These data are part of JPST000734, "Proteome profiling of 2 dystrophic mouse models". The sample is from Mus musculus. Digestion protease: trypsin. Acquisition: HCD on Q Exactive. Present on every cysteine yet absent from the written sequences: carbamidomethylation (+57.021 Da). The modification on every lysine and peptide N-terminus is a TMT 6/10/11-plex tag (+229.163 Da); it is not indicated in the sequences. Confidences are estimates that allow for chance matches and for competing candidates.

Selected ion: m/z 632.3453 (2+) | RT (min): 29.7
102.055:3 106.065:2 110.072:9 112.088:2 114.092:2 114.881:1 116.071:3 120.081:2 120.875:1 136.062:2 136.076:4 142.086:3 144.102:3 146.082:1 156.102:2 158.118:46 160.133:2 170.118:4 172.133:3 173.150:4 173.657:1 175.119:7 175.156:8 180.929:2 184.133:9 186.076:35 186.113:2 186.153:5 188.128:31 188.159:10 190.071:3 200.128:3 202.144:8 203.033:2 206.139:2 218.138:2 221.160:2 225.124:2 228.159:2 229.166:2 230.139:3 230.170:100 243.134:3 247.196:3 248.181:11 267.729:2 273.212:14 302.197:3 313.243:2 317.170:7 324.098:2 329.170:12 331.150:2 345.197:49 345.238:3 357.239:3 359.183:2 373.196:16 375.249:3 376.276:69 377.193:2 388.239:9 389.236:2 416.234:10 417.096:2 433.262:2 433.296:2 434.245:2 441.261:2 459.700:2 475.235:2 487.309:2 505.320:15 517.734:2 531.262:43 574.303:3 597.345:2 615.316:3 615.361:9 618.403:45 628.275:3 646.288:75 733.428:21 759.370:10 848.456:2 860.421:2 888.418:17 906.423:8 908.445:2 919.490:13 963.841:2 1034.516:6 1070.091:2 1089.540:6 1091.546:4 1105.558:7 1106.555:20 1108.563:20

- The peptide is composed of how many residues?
  The peptide has 7 residues.

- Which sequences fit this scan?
  DADDLEK
Confidence: near certain

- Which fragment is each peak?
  [(376.276, "y1+"), (505.320, "y2+"), (618.403, "y3+"), (733.428, "y4+"), (848.456, "y5+"), (919.490, "y6+"), (345.197, "b1+"), (416.234, "b2+"), (531.262, "b3+"), (646.288, "b4+"), (759.370, "b5+"), (888.418, "b6+"), (487.309, "y2-H2O+"), (628.275, "b4-H2O+"), (388.239, "a2+"), (860.421, "a6+"), (225.124, "internal LE-H2O"), (243.134, "internal LE"), (102.055, "immonium E"), (230.170, "whole tag")]

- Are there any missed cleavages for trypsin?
  There are none.

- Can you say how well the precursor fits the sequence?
  That is an error of 0.0 ppm, since the calculated m/z is 632.3453.

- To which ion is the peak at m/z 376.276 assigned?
  The signal at m/z 376.276 is annotated y1+: the last residue (K), charge 1+.